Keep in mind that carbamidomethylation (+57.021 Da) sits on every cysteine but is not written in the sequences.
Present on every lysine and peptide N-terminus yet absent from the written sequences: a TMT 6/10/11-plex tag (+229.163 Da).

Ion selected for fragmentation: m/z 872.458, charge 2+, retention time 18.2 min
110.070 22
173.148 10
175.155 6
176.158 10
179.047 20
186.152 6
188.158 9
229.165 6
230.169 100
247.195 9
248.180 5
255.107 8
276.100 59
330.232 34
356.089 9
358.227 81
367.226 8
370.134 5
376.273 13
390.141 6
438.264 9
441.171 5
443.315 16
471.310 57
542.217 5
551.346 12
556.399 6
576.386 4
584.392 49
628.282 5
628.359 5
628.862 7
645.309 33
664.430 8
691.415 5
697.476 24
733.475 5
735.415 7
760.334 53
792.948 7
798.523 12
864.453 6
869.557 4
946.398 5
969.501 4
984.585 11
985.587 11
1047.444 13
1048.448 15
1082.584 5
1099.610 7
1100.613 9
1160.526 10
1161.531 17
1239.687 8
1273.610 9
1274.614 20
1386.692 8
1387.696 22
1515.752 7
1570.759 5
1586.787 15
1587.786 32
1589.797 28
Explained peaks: y1 (179.047), y2 (276.100), y3 (390.141), y5 (645.309), y6 (760.334), y8 (946.398), y9 (1047.444), y10 (1160.526), y11 (1273.610), y12 (1386.692), b1 (358.227), b2 (471.310), b3 (584.392), b4 (697.476), b5 (798.523), b6 (869.557), b7 (984.585), b8 (1099.610), b9++ (628.359), y5-NH3 (628.282), b8-NH3 (1082.584), a1 (330.232), a2 (443.315), a3 (556.399), tag ion (230.169), b9++ iso1 (628.862), b7 iso1 (985.587), y9 iso1 (1048.448), b8 iso1 (1100.613)
Sequence: QLLLTADDRVNPC
Reliability: 99%
Modifications: only the fixed ones; Formula: C71[13C]4H127N20[15N]O24S; Intensity explained: 65%; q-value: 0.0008; Specificity: one end was not made by the enzyme

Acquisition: The proteins had been digested by trypsin. Fragmented by HCD.